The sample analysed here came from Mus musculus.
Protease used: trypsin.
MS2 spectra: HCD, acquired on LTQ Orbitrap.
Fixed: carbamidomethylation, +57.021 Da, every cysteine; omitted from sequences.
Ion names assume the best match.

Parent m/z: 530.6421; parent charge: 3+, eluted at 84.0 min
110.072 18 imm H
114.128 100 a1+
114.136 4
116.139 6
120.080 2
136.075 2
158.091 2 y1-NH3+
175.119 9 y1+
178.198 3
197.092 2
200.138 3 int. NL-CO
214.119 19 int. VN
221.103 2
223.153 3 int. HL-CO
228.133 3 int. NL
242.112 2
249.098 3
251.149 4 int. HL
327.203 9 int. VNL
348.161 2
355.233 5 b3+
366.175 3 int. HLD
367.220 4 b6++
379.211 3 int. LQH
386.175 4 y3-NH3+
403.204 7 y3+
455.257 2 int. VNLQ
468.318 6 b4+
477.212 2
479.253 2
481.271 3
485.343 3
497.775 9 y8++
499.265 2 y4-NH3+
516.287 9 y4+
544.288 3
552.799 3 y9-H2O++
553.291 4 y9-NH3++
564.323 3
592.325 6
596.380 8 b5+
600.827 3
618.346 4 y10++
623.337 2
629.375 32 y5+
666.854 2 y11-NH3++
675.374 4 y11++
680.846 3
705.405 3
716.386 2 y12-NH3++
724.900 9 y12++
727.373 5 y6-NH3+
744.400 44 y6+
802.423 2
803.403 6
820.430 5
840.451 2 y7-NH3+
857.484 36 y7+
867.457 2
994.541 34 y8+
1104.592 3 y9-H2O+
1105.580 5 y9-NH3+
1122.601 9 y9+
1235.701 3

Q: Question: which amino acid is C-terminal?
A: Arginine (R)

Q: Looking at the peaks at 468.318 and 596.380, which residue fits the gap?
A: Measured gap 128.062 versus residue mass 128.059: a match to glutamine (Q).

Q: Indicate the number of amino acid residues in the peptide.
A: Number of residues: 13.

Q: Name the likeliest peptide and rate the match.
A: [Dimethyl]-LVNLQHLDLLNNR, probability 90%

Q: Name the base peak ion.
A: The ion at m/z 114.128 is a1+, corresponding to the first residue (L), charge 1+, minus CO.

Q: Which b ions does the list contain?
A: b3, b4, b5 and b6.

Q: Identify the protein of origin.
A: Leucine-rich repeat-containing protein 59 (Lrrc59, Q922Q8), residues 84 to 96.

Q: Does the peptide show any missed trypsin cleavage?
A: There are none.